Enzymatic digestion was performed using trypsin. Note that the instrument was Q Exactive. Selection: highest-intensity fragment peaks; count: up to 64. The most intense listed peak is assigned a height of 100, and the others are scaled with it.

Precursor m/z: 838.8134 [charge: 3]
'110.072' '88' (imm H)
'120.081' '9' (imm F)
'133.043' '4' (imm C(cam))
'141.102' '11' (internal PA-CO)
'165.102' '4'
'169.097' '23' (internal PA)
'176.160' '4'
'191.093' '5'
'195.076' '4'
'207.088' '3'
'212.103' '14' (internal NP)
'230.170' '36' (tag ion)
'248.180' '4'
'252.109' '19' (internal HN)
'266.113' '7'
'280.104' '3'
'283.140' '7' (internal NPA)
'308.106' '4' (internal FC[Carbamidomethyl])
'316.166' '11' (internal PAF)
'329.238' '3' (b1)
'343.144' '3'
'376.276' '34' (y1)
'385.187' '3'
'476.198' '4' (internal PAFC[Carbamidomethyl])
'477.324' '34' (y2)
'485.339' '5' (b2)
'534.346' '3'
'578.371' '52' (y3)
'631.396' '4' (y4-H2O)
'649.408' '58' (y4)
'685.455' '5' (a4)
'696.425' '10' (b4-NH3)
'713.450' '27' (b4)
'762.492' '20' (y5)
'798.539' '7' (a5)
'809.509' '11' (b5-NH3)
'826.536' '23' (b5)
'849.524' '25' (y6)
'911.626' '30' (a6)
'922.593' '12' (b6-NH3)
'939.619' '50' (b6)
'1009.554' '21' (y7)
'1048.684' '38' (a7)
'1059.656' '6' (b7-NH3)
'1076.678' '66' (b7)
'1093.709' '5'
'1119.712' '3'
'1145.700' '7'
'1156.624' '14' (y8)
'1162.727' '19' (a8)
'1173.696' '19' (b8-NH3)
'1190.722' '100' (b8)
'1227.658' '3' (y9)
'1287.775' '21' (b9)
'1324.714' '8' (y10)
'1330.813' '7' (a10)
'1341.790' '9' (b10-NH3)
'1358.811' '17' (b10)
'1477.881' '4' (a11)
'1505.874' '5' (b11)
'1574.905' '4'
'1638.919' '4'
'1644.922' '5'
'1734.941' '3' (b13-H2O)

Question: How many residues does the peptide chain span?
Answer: 18 amino acid residues.

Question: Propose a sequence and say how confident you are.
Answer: [TMT6plex]-VRVELLHNPAFC[Carbamidomethyl]SLATTK[TMT6plex]
ID confidence: firm, 99%